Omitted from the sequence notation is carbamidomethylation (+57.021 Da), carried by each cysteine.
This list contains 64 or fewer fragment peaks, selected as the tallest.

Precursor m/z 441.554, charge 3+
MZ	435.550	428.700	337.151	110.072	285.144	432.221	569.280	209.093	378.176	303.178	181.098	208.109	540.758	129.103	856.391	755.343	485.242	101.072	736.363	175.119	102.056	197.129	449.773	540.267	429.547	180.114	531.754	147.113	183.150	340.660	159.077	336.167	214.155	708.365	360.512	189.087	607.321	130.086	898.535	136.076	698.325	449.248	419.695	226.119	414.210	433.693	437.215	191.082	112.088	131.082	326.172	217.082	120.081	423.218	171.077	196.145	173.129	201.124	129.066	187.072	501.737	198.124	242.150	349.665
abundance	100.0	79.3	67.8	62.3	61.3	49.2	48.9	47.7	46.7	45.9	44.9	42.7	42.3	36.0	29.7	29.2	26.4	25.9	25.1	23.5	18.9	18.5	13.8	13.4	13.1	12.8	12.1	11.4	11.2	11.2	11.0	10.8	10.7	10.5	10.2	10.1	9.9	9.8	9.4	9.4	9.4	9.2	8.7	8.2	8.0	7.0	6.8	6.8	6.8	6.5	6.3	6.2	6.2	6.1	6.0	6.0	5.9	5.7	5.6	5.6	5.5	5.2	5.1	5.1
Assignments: y1 +R (175.119), y2 +Q (303.178), y3 +E (432.221), y4 +H (569.280), y4++ (285.144), y5 +E (698.325), y5++ (349.665), y6 +G (755.343), y6++ (378.176), y7 +T (856.391), y7++ (428.700), y8++ +L (485.242), b2 +QP (226.119), y3-H2O (414.210), y5-H2O++ (340.660), y7-H2O++ (419.695), y9-H2O++ (540.267), y9-NH3++ (540.758), b2-H2O (208.109), b2-NH3 (209.093), b3-H2O (336.167), b3-NH3 (337.151), b4-H2O (449.248), b6-H2O (607.321), b7-H2O (736.363), b8-H2O++ (437.215), b9-H2O++ (501.737), a1 (101.072), a2 (198.124), precursor-H2O+++ (435.550), TG-CO internal (131.082), TG internal (159.077), GE internal (187.072), QL-CO internal (214.155), QL internal (242.150), imm. E (102.056), imm. H (110.072), imm. R-NH3 (112.088)
Leading candidate: QPQLTGEHEQR
Match probability: 99%
Elemental formula: C54H87N19O20 | Matched intensity: 77% | Cleavages seen: 9 of 10 | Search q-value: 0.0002 | Stretches of unproven order: Q1-P2

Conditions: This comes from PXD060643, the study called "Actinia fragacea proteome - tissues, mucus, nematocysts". The sample material stems from Actinia fragacea. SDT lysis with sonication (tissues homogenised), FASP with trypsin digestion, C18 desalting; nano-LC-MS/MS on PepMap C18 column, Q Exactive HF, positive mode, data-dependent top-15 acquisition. Digestion of the proteins employed trypsin. Fragment spectra were generated by HCD and measured on Q Exactive HF.